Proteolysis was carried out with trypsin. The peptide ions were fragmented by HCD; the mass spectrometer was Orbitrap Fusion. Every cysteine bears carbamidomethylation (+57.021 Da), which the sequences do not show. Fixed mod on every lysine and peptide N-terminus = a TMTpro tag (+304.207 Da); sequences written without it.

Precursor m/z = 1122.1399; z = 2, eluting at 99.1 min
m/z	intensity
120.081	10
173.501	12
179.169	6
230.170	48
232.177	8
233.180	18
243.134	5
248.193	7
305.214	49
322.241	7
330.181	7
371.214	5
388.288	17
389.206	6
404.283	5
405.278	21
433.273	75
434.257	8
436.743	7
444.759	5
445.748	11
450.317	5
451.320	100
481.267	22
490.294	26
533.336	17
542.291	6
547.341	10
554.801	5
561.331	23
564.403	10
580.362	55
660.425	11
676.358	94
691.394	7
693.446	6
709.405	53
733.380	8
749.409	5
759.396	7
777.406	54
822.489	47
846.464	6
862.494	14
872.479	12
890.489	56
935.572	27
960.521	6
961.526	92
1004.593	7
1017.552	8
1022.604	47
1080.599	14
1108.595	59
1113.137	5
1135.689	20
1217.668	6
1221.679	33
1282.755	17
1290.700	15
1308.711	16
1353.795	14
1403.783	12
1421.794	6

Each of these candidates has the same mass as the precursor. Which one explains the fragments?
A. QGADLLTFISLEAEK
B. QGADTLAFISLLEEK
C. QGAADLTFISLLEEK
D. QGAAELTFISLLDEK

B - QGADTLAFISLLEEK.

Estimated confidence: almost certain, 99%
Peaks accounted for: y1 +K 451.32, y2 +E 580.36, y3 +E 709.41, y4 +L 822.49, y5 +L 935.57, y6 +S 1022.60, y7 +I 1135.69, y8 +F 1282.76, y9 +A 1353.80, b1 +Q 433.27, b2 +G 490.29, b3 +A 561.33, b4 +D 676.36, b5 +T 777.41, b6 +L 890.49, b7 +A 961.53, b8 +F 1108.60, b9 +I 1221.68, b10 +S 1308.71, b11 +L 1421.79, y3-H2O 691.39, y6-H2O 1004.59, b5-H2O 759.40, b6-H2O 872.48, b10-H2O 1290.70, b11-H2O 1403.78, a1 405.28, a3 533.34, a5 749.41, a6 862.49, a8 1080.60, parent-H2O^2 1113.14, int LE 243.13, imm(F) 120.08, whole tag 305.21